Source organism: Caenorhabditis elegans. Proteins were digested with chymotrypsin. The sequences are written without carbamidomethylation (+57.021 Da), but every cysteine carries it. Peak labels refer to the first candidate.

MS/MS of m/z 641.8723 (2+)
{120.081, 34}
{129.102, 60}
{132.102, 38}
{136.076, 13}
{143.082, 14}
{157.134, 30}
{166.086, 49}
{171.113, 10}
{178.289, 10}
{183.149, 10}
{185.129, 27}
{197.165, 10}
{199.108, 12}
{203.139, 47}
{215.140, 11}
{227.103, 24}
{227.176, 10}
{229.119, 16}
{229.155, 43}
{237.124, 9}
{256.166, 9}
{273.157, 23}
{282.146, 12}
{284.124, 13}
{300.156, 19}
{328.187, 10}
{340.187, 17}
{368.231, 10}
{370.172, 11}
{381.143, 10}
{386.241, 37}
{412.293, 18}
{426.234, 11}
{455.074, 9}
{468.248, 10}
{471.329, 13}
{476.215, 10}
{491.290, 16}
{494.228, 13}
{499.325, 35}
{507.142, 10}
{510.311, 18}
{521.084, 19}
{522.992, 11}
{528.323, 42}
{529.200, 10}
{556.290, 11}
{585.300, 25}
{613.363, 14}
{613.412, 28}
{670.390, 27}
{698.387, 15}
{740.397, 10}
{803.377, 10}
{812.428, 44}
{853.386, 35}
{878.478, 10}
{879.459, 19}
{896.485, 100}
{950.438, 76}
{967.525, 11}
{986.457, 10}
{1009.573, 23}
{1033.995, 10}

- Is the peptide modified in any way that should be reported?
  No modification to report.

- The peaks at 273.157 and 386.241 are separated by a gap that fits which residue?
  Between the peaks lies a gap of 113.084, matching leucine or isoleucine (L/I), for which the residue mass is 113.084.

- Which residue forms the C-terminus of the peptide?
  Residue: leucine or isoleucine (L/I).

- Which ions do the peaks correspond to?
  132.102	y1 +L
203.139	y2 +A
273.157	b3 +SGK
386.241	b4 +L
499.325	b5 +I
613.363	b6 +N
670.390	b7 +G
896.485	b9 +PE
1009.573	b10 +L
185.129	y2-H2O
256.166	y3-H2O
368.231	b4-H2O
878.478	b9-H2O
879.459	b9-NH3
471.329	a5
284.124	int(GPE)
340.187	int(PEL)
412.293	int(GKLI)

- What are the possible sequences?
  SGKLINGPELAAL, almost certain

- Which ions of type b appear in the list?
  b3, b4, b5, b6, b7, b9 and b10.